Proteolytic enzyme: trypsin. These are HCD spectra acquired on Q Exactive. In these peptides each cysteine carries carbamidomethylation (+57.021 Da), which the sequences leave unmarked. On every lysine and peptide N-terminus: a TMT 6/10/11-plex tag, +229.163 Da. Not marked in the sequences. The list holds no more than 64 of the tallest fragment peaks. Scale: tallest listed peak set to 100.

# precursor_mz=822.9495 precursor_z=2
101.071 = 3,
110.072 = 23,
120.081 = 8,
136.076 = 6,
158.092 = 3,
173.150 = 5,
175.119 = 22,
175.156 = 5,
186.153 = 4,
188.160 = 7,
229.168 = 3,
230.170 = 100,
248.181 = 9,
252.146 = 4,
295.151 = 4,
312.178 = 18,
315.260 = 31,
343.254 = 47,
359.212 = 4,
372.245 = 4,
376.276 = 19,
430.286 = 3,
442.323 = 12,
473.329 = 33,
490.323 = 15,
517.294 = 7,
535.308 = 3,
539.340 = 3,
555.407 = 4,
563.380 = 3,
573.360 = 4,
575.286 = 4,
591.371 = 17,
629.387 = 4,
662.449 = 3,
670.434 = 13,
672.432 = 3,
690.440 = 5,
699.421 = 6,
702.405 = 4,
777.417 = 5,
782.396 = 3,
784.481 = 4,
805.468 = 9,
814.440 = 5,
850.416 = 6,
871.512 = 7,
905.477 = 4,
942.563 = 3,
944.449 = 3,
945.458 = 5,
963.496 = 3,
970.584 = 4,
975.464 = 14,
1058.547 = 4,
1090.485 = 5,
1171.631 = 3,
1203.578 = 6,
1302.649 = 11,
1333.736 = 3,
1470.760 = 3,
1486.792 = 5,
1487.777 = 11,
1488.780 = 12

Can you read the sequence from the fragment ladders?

The neutral mass is 1643.884 Da for the 2+ precursor at m/z 822.9495.

Starting from water plus a proton (19.018), the y series reads from the C-terminus:
y1 175.119: +156.101 = R
y2 312.178: +137.059 = H
y? 975.464: +663.286 = a stretch that the mass alone does not identify
y? 1090.485: +115.021 = D
y? 1203.578: +113.093 = L/I
y? 1302.649: +99.071 = V
Interval from the last y ion to the full peptide (MH+): 342.24 = L/I with the terminal +229.16

b ions: N-terminus first, starting mass one proton (1.007):
b1 343.254: +342.247 = L/I with the terminal +229.16
b2 442.323: +99.069 = V
b3 555.407: +113.084 = L/I
b4 670.434: +115.027 = D
b5 784.481: +114.047 = N
b6 871.512: +87.031 = S
b7 970.584: +99.072 = V

Between the cleavages of b 970.584 and y 312.178, by the precursor mass: 363.14 = a stretch that the mass alone does not identify

So far the sequence reads LVLDNSV[363.14 Da]HR, with masses in place of the unread parts. Read L as L or I.

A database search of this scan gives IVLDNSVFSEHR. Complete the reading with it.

363.14 Da is FSE, whose residues add up to 363.143.
Total: 1643.883 Da calculated, 1643.884 Da from the precursor.

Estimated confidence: 99%
Fragment ions: imm. H (110.072); imm. F (120.081); y1-17 (158.092); y1 (175.119); intact tag (230.170); y2-17 (295.151); y2 (312.178); a1 (315.260); b1 (343.254); b2 (442.323); b3 (555.407); b4 (670.434); b5 (784.481); precursor-17(2+) (814.440); b6 (871.512); b7 (970.584); y8 (975.464); y9 (1090.485); y10 (1203.578); y11 (1302.649)